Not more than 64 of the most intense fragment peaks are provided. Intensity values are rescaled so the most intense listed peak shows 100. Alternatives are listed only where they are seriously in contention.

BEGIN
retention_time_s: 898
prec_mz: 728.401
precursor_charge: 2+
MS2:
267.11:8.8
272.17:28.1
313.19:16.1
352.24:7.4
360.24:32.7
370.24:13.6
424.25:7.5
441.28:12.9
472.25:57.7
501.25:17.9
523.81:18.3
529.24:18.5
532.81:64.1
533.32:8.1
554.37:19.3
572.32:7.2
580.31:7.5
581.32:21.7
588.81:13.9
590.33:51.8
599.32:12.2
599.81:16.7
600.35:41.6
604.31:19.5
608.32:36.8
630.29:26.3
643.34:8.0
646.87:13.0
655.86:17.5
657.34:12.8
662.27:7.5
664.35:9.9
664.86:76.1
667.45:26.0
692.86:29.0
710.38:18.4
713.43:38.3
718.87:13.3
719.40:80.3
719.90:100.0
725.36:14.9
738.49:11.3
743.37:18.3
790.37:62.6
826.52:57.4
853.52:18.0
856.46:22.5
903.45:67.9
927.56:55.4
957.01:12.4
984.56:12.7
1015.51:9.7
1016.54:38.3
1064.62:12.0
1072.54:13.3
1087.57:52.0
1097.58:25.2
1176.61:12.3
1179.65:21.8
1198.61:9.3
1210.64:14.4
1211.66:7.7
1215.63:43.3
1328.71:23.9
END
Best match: YIDHTLLKPEAR, probability 99%
Chemical formula: C66H106N18O19
Intensity explained: 47%
Cleavages seen: 9 of 11
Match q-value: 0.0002
Protein match: Deoxyribose-phosphate aldolase (deoC, Q1D0G6)
Protein positions: 13-24
Taxon: Myxococcus xanthus
Neutral mass: 1454.787 Da
Specificity: one end was not made by the enzyme
Peak annotations: 472.25 (y4) | 600.35 (y5 +K) | 713.43 (y6 +L) | 826.52 (y7 +L) | 927.56 (y8 +T) | 1064.62 (y9 +H) | 532.81 (y9++) | 1179.65 (y10 +D) | 590.33 (y10++) | 646.87 (y11++ +I) | 529.24 (b4) | 630.29 (b5 +T) | 743.37 (b6 +L) | 856.46 (b7 +L) | 984.56 (b8 +K) | 1210.64 (b10 +PE) | 523.81 (y9-H2O++) | 581.32 (y10-H2O++) | 725.36 (b6-H2O) | 501.25 (a4) | 719.40 (prec-H2O++) | 719.90 (prec-NH3++)

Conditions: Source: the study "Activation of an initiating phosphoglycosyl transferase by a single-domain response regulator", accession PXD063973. Organism of origin: Myxococcus xanthus DK 1622. Conditions of this sample: strain: DK1622 background; material: cells. Protease for the digest: trypsin. Setup: Orbitrap Exploris 480, HCD.